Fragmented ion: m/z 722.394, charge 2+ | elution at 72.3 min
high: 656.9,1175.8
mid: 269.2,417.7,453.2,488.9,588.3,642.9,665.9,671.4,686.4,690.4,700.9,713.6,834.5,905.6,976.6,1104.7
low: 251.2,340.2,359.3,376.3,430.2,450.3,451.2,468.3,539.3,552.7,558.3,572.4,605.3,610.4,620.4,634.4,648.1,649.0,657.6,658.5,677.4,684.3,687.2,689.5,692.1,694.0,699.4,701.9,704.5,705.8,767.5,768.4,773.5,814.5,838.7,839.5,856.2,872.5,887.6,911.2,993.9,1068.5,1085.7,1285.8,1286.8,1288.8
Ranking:
#1 (tmt)-EAQLYAAQAHL [very strong, 99%]
Mods: a TMT 6/10/11-plex tag on the N-terminus; Calculated monoisotopic mass: 1442.7721 Da; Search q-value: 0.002; Order taken from the database: none
Identified fragments:
- 251.2: y2-H2O
- 269.2: y2
- 340.2: y3
- 359.3: b1
- 430.2: b2
- 450.3: y4-H2O
- 451.2: y4-NH3
- 468.3: y4
- 539.3: y5
- 558.3: b3
- 610.4: y6
- 656.9: b10++
- 671.4: b4
- 713.6: prec-H2O++
- 773.5: y7
- 834.5: b5
- 887.6: b6-H2O
- 905.6: b6
- 976.6: b7
- 1068.5: y10-NH3
- 1085.7: y10
- 1104.7: b8
- 1175.8: b9

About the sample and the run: The specimen is from Homo sapiens. For digestion, trypsin was used. Spectra were acquired by CID fragmentation; the instrument was Orbitrap Fusion Lumos. MS2 resolution: low (0.5 m/z tolerance).